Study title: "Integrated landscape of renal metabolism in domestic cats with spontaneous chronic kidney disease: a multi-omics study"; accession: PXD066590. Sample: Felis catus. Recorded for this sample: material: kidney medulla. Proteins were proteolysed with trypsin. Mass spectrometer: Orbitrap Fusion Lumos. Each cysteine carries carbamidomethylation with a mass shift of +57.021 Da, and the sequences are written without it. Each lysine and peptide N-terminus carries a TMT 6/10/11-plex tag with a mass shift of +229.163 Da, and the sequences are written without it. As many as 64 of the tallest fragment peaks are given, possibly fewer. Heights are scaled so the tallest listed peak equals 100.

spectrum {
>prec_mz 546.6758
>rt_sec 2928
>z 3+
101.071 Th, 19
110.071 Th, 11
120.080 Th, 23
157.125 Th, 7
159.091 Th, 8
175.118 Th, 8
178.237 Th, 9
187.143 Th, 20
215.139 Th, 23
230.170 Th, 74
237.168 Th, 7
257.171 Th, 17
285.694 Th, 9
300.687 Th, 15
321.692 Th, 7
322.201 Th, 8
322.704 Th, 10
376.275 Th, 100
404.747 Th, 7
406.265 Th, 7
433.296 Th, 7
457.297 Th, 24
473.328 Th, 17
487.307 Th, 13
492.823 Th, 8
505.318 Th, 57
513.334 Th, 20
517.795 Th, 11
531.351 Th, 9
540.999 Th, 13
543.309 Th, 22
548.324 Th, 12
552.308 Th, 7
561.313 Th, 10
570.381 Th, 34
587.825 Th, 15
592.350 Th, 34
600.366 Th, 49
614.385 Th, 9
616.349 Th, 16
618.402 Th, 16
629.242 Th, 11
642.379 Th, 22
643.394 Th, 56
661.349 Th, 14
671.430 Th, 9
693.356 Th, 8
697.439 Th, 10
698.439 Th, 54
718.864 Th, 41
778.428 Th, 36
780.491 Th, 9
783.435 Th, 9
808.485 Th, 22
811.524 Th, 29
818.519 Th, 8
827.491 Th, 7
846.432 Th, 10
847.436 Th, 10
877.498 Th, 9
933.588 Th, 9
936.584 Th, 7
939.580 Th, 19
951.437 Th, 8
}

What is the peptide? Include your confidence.
QVLQLQVSHK
Assignment confidence: 99%

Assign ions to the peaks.
y1 = 376.275 | cleaved tag = 230.170 | b4 = 698.439 | y3 = 600.366 | b3 = 570.381 | b5 = 811.524 | b2 = 457.297 | y2 = 513.334 | b6 = 939.580 | immonium Q = 101.071 | y2++ = 257.171 | y3++ = 300.687 | prec-NH3+++ = 540.999 | immonium H = 110.071 | y5 = 827.491

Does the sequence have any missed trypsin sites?
There are none.

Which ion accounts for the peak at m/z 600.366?
m/z: 600.366 | Ion: y3 | Description: the last 3 residues (SHK), charge 1+

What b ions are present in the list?
b2, b3, b4, b5 and b6.

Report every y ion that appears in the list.
y1, y2, y3 and y5.